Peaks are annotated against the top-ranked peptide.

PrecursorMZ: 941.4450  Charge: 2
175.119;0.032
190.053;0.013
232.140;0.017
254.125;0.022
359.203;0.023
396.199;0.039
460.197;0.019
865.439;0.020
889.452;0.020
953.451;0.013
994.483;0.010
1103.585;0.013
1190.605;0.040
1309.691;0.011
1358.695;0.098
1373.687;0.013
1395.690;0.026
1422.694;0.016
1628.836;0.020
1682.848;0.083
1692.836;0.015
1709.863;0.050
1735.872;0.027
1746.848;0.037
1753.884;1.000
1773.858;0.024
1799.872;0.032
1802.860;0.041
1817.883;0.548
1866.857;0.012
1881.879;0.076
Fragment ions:
  175.119 y1+ +R
  1422.694 y12+
  1692.836 y14+ +NR
  190.053 b1+ +(+42.01)-M(+15.99)
  460.197 b3+ +NR
  953.451 b8+
  359.203 y3-CH4SO+
  865.439 y7-CH4SO+
  994.483 y8-CH4SO+
  1190.605 y10-CH4SO+
  1358.695 y12-CH4SO+
  1628.836 y14-CH4SO+
  396.199 b3-CH4SO+
  889.452 b8-CH4SO+
  1103.585 b10-CH4SO+
  1395.690 b12-CH4SO+
  1881.879 p+
Call: (+42.01)-M(+15.99)NRPAPVEITYETM(+15.99)R
Confidence: probable
Modifications: acetylation on the N-terminus, oxidation on M1 and oxidation on M14
Chemical formula: C79H128N22O27S2
Calculated mass: 1880.8761 Da
Error: -0.3 ppm
Bond coverage: 4 of 14
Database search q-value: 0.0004
Protein: Protein tyrosine phosphatase type IVA 2 (PTP4A2, A0A9F2R5Z5)
Taxon: Python bivittatus
Observed mass: 1880.875 Da

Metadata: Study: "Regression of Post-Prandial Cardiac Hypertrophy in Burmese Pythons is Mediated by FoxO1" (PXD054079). The sample was obtained from Python bivittatus. Recorded for this sample: material: heart ventricle tissue; mixed: pooled feeding timepoints (TMT multiplex). Proteolysis: trypsin. Spectra were acquired on Q Exactive HF-X. These are deconvoluted peaks, so an ion of higher charge, the precursor included, can appear at its 1+ m/z.